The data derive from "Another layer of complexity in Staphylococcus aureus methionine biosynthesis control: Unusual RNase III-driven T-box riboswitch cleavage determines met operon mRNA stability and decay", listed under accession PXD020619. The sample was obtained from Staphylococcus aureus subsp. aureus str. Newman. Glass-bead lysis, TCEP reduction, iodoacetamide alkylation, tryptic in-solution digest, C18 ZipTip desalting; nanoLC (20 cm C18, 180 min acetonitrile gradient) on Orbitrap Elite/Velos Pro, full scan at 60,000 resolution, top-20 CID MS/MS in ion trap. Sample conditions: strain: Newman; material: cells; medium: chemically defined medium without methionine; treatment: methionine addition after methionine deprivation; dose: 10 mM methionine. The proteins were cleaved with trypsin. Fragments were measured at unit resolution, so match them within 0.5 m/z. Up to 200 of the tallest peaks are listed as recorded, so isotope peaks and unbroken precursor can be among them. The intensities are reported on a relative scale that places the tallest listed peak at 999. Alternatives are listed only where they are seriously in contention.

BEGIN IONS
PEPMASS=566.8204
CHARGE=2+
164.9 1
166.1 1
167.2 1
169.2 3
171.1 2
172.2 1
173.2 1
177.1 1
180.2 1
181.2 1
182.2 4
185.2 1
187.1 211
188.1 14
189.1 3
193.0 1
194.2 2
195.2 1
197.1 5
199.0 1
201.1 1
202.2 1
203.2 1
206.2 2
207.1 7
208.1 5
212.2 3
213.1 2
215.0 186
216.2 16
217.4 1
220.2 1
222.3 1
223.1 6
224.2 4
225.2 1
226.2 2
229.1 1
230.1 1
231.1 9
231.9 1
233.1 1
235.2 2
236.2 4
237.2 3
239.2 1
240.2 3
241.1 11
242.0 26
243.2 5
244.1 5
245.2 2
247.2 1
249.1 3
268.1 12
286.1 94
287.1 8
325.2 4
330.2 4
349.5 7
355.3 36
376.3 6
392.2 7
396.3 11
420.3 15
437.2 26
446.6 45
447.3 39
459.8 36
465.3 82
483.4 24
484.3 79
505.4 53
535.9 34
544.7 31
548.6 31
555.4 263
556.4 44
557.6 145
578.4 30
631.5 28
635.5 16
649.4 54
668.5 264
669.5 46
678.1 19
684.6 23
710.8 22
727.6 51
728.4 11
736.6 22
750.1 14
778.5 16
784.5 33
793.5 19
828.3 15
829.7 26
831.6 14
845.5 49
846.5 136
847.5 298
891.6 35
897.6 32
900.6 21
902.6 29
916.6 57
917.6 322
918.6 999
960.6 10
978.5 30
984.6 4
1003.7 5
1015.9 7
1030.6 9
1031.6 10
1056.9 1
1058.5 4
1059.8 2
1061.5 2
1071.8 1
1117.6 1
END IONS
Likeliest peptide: FVTTVTELSK[+8.0142]
Confidence in the match: 0.75
Alternatives: another sequence or form, probability 0.25
Observed mass: 1131.626 Da
Fragment assignments: 242.0: y2+ | 355.3: y3+ | 484.3: y4+ | 684.6: y6+ | 649.4: b6+ | 891.6: b8+ | 978.5: b9+ | 631.5: b6-H2O+ | 557.6: prec-H2O++